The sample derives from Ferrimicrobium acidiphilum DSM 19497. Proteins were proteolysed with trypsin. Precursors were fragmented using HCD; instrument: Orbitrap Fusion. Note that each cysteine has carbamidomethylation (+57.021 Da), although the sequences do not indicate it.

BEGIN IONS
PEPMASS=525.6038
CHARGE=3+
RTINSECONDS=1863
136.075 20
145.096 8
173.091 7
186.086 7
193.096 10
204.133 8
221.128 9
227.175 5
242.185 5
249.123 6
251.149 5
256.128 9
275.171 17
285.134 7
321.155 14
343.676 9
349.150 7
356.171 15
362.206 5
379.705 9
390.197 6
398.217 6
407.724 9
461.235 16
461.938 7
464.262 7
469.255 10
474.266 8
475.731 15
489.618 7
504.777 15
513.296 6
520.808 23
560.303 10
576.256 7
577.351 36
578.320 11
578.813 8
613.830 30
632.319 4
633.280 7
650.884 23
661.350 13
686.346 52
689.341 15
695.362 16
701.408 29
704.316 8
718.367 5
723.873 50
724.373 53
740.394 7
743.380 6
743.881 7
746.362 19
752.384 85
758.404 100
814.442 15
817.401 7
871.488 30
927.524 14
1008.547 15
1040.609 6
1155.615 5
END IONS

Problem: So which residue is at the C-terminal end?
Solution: K, that is, lysine.

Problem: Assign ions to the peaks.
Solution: y(2)+ +GK (204.133), y(3)+ +A (275.171), y(4)+ +D (390.197), y(5)+ +A (461.235), y(6)+ +V (560.303), y(7)+ +T (661.350), y(8)+ +P (758.404), y(8)++ (379.705), y(9)+ +L (871.488), y(10)+ +H (1008.547), y(10)++ (504.777), y(11)+ +F (1155.615), y(12)++ +A (613.830), y(13)++ +Y (695.362), y(14)++ +G (723.873), y(15)++ +G (752.384), b(3)+ +AGG (186.086), b(4)+ +Y (349.150), b(7)+ +AFH (704.316), b(8)+ +L (817.401), y(8)-H2O+ (740.394), y(15)-H2O++ (743.380), a(4)+ (321.155), HL internal (251.149), FH internal (285.134), AFH internal (356.171), FHL internal (398.217), AFHL internal (469.255), imm. Y (136.075), y(14)++ isotope (724.373), y(15)-H2O++ isotope (743.881)

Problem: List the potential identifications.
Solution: AGGYAFHLPTVADAGK
Confidence in the match: 0.99

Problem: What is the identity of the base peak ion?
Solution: The peak at m/z 758.404 is assigned to y(8)+, which represents the last 8 residues (PTVADAGK), charge 1+.

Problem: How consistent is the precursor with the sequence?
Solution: The calculated m/z is 525.6036, so the error is +0.4 ppm.

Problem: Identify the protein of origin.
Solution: Uncharacterized protein (FEAC_09450, A0A0D8FVC6), residues 654 to 669.

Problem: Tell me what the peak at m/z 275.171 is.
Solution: The ion y(3)+ accounts for m/z 275.171: the last 3 residues (AGK), charge 1+.